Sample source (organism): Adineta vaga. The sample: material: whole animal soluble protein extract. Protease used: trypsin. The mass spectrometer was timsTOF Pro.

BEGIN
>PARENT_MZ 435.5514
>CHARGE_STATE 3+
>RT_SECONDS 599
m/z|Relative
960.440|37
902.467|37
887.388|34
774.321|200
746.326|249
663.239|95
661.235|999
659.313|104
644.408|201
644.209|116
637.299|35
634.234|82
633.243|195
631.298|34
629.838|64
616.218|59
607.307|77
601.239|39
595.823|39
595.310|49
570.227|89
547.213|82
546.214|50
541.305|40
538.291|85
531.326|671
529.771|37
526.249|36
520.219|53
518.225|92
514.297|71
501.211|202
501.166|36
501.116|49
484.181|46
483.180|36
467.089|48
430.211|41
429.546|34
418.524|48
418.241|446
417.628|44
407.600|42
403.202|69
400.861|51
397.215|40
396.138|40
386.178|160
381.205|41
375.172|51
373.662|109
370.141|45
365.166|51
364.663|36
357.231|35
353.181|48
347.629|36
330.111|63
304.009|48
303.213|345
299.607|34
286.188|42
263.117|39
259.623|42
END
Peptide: DNRDC(+57.02)IIDKR
Certainty: 99%
Formula: C51H89N19O19S
Cleavages seen: 8 of 9
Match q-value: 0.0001
Order taken from the database: K9-R10
Assignments: 286.188 = y2-NH3, 303.213 = y2, 386.178 = b3, 418.241 = y3, 429.546 = p-H2O^3+, 484.181 = b4-NH3, 501.211 = b4, 514.297 = y4-NH3, 529.771 = y8-NH3^2+, 531.326 = y4, 538.291 = y8^2+, 595.310 = y9^2+, 633.243 = a5, 644.209 = b5-NH3, 644.408 = y5, 661.235 = b5, 746.326 = a6, 774.321 = b6